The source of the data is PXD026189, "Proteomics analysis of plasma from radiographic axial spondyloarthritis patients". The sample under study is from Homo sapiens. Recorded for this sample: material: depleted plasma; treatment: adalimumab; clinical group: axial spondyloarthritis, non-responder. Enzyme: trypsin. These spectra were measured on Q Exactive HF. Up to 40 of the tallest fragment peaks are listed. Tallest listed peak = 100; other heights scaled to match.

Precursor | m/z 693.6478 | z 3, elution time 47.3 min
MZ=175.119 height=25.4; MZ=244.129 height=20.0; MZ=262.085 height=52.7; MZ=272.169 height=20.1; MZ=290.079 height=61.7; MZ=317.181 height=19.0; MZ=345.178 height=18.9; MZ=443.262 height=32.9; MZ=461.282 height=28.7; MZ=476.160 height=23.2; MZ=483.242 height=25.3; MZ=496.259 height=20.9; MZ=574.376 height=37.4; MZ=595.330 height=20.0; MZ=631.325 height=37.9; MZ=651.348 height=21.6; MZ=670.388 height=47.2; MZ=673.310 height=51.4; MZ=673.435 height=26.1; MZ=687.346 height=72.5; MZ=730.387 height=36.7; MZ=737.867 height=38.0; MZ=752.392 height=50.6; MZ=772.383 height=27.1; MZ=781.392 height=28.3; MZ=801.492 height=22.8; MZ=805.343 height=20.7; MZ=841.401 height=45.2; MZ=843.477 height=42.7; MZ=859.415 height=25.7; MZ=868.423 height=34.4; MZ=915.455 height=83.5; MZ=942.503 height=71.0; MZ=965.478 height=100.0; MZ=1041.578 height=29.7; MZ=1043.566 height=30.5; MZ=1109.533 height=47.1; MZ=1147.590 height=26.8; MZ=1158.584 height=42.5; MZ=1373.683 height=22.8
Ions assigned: 175.119 -> y1 | 461.282 -> y4 | 673.435 -> y6 | 801.492 -> y7 | 1147.590 -> y10 | 1373.683 -> y12 | 687.346 -> y12++ | 737.867 -> y13++ | 290.079 -> b2 | 476.160 -> b3 | 262.085 -> a2
Plausible peptides:
  C(cam)EWETPEGC(cam)EQVLTGKR: almost certain, 99%
PTMs: carbamidomethylation on C1 and carbamidomethylation on C9
Elemental formula: C86H135N25O31S2
Monoisotopic mass: 2077.9197 Da
Error: +0.9 ppm
Intensity explained: 27%
Bonds covered: 9 of 16
From protein: C4b-binding protein alpha chain (C4BPA, P04003)